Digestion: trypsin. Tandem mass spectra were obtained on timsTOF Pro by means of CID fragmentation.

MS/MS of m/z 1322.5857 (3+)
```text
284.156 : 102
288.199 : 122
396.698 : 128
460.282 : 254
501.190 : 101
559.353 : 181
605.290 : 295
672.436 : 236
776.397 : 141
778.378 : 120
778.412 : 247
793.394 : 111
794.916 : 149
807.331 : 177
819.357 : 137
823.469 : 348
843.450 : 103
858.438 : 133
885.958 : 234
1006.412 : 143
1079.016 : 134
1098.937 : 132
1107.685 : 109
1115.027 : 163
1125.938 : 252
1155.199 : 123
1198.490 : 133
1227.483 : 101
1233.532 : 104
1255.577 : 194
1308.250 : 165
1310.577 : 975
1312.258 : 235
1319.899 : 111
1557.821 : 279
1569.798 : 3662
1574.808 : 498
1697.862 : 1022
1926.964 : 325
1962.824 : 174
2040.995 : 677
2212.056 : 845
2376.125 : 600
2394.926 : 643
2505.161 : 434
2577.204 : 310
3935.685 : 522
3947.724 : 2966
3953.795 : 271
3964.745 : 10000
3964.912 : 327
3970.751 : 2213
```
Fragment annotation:
ion	m/z
y2	288.199
y4	460.282
y5	559.353
b6	605.290
y6	672.436
y16++	885.958
y20++	1079.016
b22	2394.926
y24	2577.204
Candidates, best first:
1. YGLDGVDFDDEYAEYGNNGTAQPNDSSFVH[Oxidation]LVTALR: less likely, 20%
2. YGLDGVDFDDEYAEYGNNGTAQP[Oxidation]NDSSFVHLVTALR: less likely, 10%
The doubt is over which residue is modified.
Observed mass: 3964.735 Da